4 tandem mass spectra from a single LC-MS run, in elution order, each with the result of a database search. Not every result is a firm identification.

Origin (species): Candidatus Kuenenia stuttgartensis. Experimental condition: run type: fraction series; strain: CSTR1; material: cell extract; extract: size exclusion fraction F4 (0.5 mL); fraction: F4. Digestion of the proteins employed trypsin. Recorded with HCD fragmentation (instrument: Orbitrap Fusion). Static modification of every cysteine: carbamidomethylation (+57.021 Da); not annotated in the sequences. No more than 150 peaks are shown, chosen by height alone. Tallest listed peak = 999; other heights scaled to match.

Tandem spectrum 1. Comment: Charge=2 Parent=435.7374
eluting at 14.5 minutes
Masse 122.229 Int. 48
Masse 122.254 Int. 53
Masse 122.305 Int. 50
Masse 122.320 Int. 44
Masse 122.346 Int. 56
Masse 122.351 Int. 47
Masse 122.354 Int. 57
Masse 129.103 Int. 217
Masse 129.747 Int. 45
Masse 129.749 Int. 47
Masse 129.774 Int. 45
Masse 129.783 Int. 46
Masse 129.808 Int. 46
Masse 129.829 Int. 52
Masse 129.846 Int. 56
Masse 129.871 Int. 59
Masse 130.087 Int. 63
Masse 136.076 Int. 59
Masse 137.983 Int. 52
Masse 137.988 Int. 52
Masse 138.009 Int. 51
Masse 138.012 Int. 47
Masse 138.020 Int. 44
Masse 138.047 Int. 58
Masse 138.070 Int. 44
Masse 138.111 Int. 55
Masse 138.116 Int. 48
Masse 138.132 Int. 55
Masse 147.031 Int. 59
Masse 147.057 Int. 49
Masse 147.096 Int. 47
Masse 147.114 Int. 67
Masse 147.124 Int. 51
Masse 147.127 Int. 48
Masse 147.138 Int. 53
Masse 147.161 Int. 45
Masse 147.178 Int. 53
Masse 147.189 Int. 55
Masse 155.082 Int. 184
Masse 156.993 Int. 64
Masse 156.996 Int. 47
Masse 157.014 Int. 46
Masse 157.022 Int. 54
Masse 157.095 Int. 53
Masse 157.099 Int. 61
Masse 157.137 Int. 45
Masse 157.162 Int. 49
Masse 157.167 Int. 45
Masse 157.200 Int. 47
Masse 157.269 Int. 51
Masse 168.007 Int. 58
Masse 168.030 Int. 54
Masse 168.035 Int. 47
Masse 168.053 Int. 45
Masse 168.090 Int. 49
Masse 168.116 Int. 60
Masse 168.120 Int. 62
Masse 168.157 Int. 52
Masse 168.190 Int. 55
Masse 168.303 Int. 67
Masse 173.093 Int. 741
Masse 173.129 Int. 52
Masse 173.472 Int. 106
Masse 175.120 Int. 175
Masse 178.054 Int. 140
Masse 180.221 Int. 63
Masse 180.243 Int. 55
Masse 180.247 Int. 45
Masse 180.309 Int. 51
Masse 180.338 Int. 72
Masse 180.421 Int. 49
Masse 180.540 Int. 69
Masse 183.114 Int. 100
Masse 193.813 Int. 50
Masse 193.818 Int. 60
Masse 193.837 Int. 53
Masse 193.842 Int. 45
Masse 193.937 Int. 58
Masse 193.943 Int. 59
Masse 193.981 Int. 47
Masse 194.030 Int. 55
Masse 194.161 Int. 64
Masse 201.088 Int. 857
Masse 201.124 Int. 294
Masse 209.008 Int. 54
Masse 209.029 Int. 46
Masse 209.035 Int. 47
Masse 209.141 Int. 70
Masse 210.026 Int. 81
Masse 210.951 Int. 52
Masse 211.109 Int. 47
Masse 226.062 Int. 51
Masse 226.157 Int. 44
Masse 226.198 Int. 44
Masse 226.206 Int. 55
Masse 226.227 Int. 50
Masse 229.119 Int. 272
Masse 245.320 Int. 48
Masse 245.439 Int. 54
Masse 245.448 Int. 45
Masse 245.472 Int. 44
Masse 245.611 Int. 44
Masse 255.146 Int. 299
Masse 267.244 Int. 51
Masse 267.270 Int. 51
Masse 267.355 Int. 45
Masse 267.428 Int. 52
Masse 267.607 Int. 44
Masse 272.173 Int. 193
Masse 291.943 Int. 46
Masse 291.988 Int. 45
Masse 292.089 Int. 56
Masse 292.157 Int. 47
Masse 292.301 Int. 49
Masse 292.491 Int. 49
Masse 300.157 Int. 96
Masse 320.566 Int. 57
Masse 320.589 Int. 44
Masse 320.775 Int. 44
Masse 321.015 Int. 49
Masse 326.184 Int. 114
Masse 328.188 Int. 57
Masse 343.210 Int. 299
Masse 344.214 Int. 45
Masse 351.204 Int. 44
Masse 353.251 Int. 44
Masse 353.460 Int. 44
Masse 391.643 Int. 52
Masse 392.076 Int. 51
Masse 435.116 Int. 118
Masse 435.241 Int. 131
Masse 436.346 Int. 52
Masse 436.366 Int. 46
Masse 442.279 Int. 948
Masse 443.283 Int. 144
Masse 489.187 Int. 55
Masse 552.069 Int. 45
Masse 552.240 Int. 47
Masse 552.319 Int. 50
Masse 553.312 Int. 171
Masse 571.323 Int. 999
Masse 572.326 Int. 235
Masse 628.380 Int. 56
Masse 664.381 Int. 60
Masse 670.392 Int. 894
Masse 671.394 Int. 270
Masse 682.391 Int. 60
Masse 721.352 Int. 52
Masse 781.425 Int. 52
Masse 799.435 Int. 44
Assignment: none found

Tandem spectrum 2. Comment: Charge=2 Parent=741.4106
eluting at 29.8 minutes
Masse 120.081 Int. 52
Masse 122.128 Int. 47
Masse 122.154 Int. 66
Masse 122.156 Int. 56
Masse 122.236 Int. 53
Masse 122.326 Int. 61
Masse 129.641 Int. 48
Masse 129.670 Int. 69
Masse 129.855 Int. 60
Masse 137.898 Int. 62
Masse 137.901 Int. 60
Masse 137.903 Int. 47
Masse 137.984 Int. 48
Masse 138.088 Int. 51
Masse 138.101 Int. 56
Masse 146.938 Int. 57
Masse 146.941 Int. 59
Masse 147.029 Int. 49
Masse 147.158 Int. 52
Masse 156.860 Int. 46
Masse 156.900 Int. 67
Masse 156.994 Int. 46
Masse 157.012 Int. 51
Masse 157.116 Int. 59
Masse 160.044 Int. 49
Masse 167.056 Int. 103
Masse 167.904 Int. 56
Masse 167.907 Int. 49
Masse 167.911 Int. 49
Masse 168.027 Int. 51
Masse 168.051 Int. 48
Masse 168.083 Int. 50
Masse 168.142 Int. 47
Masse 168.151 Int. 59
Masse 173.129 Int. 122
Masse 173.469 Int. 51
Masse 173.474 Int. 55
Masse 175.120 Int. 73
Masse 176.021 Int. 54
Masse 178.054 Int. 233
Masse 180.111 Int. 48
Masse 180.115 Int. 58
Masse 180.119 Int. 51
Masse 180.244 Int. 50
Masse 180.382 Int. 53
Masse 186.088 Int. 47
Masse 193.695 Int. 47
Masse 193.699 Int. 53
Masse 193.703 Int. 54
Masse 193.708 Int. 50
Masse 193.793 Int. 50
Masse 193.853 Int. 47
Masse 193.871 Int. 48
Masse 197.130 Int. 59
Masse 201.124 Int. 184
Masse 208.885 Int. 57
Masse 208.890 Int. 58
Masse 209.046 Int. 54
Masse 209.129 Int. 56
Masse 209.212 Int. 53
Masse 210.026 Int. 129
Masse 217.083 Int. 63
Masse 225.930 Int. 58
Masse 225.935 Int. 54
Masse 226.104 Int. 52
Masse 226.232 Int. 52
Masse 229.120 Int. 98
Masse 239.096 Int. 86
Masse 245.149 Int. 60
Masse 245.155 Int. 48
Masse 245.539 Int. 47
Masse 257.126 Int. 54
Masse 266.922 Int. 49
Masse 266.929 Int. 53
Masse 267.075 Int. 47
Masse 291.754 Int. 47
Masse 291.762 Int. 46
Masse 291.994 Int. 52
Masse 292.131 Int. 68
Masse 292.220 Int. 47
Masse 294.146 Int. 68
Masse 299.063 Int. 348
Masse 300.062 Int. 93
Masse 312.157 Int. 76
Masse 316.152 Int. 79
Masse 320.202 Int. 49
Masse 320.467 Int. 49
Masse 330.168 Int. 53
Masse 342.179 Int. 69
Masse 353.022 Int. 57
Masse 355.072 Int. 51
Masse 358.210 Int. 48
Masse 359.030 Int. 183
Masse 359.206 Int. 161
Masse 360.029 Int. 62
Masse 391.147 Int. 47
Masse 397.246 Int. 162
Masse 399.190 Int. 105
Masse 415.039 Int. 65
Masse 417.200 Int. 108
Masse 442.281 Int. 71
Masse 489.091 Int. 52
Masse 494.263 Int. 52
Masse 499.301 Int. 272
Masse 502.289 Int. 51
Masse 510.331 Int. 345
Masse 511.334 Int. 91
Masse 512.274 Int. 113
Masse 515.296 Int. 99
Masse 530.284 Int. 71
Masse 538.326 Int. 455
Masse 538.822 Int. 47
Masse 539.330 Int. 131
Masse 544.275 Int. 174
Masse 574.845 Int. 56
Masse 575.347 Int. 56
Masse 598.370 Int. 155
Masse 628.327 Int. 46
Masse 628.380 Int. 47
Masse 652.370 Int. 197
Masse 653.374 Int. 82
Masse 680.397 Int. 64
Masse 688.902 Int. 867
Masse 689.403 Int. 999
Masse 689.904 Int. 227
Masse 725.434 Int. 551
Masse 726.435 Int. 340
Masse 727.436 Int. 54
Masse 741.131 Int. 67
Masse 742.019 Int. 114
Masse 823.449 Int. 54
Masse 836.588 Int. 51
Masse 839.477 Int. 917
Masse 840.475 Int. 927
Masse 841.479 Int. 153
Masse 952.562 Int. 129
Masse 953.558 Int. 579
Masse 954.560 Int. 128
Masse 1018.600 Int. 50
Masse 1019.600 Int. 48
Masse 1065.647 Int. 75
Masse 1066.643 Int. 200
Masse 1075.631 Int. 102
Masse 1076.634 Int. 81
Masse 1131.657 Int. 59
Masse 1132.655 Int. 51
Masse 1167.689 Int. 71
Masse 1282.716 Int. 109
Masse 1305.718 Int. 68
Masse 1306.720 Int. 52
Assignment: no confident match
Seems to contain ions of: SLDTLINQVGGPLR (2+, m/z 741.92): y1 175.120, b2 201.124, b3 316.152, b4 417.200, y4 442.281, y5 499.301, b5 530.284, y6 598.370, y9 953.558, y10 1066.643, y11 1167.689, y12 1282.716

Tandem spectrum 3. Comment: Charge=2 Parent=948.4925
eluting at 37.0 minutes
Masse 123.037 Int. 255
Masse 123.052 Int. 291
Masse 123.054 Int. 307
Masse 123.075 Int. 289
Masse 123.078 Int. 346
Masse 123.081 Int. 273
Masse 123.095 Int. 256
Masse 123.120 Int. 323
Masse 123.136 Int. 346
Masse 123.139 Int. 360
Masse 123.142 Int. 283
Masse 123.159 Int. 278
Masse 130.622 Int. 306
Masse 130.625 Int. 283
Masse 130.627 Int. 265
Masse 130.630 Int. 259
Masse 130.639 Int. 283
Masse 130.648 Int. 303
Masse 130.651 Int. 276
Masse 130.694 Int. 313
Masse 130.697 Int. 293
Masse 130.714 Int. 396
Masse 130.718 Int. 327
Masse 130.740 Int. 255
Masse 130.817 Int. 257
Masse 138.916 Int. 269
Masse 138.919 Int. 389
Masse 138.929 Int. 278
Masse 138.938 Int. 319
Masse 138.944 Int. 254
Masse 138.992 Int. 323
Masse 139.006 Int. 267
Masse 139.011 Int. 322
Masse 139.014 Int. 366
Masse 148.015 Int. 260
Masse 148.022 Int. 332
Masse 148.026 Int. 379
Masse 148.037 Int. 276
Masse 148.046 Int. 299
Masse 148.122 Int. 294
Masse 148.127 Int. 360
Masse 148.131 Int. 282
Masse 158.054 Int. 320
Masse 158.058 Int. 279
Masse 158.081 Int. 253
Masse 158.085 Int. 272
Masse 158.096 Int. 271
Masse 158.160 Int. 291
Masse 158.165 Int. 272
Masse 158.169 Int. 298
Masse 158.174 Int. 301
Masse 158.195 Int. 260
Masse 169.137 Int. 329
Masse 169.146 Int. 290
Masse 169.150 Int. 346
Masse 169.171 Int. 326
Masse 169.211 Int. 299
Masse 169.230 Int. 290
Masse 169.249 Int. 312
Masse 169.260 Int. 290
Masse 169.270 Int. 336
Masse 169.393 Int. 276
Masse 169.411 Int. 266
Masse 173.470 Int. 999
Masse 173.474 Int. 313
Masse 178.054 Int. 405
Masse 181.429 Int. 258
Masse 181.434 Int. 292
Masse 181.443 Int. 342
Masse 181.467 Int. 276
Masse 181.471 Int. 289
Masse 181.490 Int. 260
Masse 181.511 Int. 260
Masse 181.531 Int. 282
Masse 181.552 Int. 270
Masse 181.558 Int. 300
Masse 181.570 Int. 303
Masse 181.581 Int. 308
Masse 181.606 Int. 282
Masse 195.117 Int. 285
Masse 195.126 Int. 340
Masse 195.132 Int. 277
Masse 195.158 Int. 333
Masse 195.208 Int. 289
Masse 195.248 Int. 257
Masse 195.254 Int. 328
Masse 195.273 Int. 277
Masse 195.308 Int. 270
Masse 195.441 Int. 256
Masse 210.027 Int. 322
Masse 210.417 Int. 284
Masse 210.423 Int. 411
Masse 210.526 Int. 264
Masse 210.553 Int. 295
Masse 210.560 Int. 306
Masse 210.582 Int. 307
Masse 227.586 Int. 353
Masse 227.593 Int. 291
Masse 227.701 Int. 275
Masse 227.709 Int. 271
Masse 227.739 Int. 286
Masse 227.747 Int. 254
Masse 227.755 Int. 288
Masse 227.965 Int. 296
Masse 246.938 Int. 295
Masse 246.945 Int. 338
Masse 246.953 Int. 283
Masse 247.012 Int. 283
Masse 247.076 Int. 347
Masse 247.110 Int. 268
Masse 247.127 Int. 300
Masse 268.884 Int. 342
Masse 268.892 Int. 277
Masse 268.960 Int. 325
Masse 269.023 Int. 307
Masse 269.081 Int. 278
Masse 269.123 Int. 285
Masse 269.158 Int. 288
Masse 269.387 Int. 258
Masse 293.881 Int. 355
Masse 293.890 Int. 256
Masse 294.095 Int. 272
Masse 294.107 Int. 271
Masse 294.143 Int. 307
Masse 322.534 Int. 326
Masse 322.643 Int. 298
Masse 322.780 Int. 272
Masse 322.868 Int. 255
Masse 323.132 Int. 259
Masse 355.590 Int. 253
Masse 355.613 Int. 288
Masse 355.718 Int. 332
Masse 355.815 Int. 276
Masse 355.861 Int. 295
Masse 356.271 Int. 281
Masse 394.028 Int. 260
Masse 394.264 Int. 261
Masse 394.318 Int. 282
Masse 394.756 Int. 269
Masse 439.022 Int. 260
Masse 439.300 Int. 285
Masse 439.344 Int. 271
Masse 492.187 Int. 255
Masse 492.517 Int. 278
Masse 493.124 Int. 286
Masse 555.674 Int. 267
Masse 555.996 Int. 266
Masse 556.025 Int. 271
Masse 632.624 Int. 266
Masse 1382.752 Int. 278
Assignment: no reliable match

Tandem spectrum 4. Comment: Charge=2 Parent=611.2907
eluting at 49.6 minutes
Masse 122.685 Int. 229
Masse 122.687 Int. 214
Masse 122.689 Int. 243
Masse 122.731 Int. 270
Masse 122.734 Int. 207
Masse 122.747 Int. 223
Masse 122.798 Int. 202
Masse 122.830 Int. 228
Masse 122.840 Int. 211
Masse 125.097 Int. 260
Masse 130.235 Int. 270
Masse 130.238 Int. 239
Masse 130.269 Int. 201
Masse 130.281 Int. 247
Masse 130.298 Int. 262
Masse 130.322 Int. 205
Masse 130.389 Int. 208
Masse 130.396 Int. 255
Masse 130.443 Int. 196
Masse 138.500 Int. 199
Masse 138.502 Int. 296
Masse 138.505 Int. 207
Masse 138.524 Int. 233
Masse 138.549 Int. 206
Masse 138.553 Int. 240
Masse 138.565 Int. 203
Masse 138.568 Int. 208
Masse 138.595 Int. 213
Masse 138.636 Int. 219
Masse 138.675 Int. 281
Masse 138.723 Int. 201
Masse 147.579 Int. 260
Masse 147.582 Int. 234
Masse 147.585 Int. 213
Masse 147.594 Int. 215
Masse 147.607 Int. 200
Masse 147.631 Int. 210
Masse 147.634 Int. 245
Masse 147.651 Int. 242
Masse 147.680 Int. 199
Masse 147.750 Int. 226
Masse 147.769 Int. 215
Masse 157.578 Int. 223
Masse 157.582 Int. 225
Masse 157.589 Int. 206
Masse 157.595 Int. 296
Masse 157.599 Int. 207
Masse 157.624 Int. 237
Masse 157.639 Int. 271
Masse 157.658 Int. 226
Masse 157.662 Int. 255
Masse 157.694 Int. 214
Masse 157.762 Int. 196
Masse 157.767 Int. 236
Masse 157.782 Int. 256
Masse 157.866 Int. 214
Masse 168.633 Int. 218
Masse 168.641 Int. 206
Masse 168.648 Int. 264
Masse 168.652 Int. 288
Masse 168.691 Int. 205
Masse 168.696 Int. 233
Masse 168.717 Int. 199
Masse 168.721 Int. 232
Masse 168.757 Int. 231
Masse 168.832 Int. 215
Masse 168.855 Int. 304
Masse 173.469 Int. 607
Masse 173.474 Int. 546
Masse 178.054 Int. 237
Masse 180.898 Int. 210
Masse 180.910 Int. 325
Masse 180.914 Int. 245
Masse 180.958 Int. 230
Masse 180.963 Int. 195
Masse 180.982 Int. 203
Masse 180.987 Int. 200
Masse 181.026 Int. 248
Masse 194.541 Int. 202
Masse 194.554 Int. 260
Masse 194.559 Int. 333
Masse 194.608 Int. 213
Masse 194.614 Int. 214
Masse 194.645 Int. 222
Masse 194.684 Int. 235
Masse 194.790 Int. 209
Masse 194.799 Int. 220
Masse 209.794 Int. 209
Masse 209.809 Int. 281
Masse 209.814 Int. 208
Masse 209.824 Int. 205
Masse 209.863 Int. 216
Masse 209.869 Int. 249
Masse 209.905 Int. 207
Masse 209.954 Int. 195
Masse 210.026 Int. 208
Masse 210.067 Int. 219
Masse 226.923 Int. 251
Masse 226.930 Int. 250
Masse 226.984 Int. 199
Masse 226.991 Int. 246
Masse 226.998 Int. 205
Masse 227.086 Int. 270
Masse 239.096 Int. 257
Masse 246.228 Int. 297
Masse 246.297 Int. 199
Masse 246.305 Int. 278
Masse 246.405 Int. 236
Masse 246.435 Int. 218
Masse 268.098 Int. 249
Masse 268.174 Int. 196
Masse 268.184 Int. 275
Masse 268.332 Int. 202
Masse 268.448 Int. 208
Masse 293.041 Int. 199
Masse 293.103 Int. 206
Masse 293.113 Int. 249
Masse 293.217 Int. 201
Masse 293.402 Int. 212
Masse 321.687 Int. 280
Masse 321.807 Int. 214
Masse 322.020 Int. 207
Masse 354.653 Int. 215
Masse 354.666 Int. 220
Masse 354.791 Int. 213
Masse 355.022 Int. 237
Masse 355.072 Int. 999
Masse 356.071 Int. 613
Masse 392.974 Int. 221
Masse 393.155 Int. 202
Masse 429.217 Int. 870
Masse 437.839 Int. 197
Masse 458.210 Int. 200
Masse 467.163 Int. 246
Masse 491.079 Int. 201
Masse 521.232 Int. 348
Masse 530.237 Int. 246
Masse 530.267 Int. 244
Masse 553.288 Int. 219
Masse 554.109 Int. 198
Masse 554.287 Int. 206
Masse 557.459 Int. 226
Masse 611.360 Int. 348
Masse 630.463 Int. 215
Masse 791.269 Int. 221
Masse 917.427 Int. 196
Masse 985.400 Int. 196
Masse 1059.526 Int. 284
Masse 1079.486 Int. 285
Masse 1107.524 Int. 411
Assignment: unassigned